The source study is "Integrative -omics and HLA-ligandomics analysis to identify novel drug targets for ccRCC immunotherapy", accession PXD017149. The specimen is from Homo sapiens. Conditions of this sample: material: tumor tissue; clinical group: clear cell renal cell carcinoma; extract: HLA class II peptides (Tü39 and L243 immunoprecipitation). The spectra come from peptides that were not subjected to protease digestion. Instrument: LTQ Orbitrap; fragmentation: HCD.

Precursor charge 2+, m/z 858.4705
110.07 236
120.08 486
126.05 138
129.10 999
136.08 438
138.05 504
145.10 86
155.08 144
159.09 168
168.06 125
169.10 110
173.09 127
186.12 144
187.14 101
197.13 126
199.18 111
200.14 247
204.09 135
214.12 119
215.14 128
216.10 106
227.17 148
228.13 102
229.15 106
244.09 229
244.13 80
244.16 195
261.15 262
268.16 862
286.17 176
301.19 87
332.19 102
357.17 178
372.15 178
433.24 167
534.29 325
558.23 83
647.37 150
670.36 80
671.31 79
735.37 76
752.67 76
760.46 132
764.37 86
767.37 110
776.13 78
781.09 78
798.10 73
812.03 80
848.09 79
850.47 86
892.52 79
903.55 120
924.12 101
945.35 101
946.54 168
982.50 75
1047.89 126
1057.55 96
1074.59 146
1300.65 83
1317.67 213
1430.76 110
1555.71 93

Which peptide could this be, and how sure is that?
1) ATLINEQWLLTTAKN | 99%

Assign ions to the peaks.
145.10 [a2]; 155.08 [b2-18]; 159.09 [immonium W]; 173.09 [b2]; 244.13 [y2-17]; 261.15 [y2]; 268.16 [b3-18]; 286.17 [b3]; 301.19 [int. TAK]; 332.19 [y3]; 357.17 [int. INE]; 372.15 [int. NEQ]; 433.24 [y4]; 534.29 [y5]; 558.23 [int. NEQW]; 647.37 [y6]; 760.46 [y7]; 946.54 [y8]; 1074.59 [y9]; 1300.65 [y11-17]; 1317.67 [y11]; 1430.76 [y12]

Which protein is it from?
Haptoglobin (HP, P00738), residues 189 to 203; number of other genes with the same peptide: 1.

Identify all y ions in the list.
y2, y3, y4, y5, y6, y7, y8, y9, y11 and y12.

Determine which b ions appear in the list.
b2 and b3.

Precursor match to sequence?
The error is +0.6 ppm, given a calculated m/z of 858.4700.